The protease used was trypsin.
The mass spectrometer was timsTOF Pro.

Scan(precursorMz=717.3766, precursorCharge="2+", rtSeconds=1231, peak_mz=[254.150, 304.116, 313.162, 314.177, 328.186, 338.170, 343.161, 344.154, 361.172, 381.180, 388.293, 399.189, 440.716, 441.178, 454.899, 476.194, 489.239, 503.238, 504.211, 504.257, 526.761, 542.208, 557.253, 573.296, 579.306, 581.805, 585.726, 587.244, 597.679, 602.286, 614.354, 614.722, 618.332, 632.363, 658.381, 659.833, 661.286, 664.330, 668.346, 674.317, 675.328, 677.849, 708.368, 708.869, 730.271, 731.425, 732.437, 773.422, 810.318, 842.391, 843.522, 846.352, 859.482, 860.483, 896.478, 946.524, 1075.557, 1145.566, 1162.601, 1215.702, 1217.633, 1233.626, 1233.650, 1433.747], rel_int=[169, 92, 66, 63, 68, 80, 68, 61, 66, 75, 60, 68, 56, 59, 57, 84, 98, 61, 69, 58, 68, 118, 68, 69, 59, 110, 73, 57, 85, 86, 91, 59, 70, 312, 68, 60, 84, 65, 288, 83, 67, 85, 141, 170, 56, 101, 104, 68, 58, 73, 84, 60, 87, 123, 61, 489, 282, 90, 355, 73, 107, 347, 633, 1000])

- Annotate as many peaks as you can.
  388.293 [y3], 632.363 [y5], 731.425 [y6], 859.482 [y7], 946.524 [y8], 1075.557 [y9], 1162.601 [y10], 581.805 [y10++], 1233.626 [y11], 614.354 [y5-H2O], 1145.566 [y10-NH3], 573.296 [y10-NH3++], 254.150 [b3-H2O], 557.253 [b6-H2O], 708.368 [p-H2O++], 708.869 [p-NH3++], 1433.747 [p], 304.116 [internal-SES]

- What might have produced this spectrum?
  VTASESQVEDLKK
Match probability: 0.99

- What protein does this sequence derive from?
  Girdin-like isoform X1 (LOC106605427, A0ABM3ETV2, Salmo salar), residues 158 to 170; it is shared, with other genes numbering 1.

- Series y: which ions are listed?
  y3, y5, y6, y7, y8, y9, y10 and y11.

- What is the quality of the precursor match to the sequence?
  Taking 717.3777 as the calculated m/z, the error equals -1.6 ppm.

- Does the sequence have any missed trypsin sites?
  Cleavage was missed after K12, for a total of 1.